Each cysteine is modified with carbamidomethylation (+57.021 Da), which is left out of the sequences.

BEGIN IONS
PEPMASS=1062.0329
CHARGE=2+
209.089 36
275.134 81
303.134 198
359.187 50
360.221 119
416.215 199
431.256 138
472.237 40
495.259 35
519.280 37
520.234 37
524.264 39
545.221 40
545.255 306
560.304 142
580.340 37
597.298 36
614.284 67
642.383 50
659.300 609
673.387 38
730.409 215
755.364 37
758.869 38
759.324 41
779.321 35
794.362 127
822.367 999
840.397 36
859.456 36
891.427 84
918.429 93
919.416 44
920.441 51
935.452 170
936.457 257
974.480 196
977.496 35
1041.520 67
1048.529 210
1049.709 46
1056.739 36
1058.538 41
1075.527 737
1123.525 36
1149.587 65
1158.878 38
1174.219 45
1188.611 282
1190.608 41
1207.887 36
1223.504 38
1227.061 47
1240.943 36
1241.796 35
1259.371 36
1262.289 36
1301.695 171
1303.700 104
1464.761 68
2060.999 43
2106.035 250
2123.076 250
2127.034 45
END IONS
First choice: (+26.02)-EFLENYLLTDEGLEAVNK
ID confidence: 0.90
Mods: an acetaldehyde adduct on the N-terminus; Mass error: +2.0 ppm; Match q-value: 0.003; Observed mass: 2122.051 Da; Order not fixed by the main ion series: E1-F2, V16-K18
Matched peaks: y3 at 360.221, y4 at 431.256, y5 at 560.304, y6 at 673.387, y7 at 730.409, y8 at 859.456, y9 at 974.480, y10 at 1075.527, y11 at 1188.611, y12 at 1301.695, y13 at 1464.761, b2 at 303.134, b3 at 416.215, b4 at 545.255, b5 at 659.300, b6 at 822.367, b7 at 935.452, b8 at 1048.529, b9 at 1149.587, b7-NH3 at 918.429

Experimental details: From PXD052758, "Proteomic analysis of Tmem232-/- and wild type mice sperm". The sample was taken from Mus musculus. Sample details: material: sperm from caudal epididymis; time: 8 weeks old; multiplexed genotypes: Tmem232 knockout and wild type. enzyme=trypsin. Instrument = timsTOF Pro. Note that fragments of known charge are reported as if singly charged.